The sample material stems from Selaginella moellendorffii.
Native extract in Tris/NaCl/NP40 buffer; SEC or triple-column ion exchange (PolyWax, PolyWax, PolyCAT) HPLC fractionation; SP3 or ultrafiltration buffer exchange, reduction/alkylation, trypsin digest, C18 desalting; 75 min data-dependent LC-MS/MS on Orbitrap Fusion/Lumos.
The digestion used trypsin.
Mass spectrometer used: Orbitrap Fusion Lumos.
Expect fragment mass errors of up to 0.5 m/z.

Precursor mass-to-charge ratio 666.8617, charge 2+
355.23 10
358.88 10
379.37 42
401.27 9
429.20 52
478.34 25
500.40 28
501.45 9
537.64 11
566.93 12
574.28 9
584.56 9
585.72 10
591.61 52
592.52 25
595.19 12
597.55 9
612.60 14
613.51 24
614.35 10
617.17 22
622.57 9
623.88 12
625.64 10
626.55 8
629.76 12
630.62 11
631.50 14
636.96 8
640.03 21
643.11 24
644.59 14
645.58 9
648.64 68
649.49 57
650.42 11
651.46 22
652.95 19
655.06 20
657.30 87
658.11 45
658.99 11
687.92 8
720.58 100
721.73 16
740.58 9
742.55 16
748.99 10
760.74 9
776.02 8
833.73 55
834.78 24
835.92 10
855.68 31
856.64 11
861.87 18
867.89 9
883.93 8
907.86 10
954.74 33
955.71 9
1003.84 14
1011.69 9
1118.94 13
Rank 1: VDDGLLEIVGFR (high, 99%)
Modified residues: none
Molecular formula: C60H97N15O19
Error: +0.2 ppm
Observed mass: 1331.709 Da
Order not fixed by the main ion series: V1-D3, G4-L5, F11-R12
Fragment ions:
355.23 10 none
358.88 10 none
379.37 42 y3
401.27 9 none
429.20 52 none
478.34 25 y4
500.40 28 b5
501.45 9 b5 iso1
537.64 11 none
566.93 12 none
574.28 9 none
584.56 9 none
585.72 10 none
591.61 52 y5
592.52 25 y5 iso1
595.19 12 none
597.55 9 none
612.60 14 none
613.51 24 b6
614.35 10 b6 iso1
617.17 22 none
622.57 9 none
623.88 12 none
625.64 10 none
626.55 8 none
629.76 12 none
630.62 11 none
631.50 14 none
636.96 8 none
640.03 21 none
643.11 24 none
644.59 14 none
645.58 9 none
648.64 68 none
649.49 57 none
650.42 11 none
651.46 22 none
652.95 19 none
655.06 20 none
657.30 87 none
658.11 45 none
658.99 11 none
687.92 8 none
720.58 100 y6
721.73 16 y6 iso1
740.58 9 none
742.55 16 b7
748.99 10 none
760.74 9 none
776.02 8 none
833.73 55 y7
834.78 24 y7 iso1
835.92 10 none
855.68 31 b8
856.64 11 b8 iso1
861.87 18 none
867.89 9 none
883.93 8 none
907.86 10 none
954.74 33 b9
955.71 9 b9 iso1
1003.84 14 y9
1011.69 9 b10
1118.94 13 none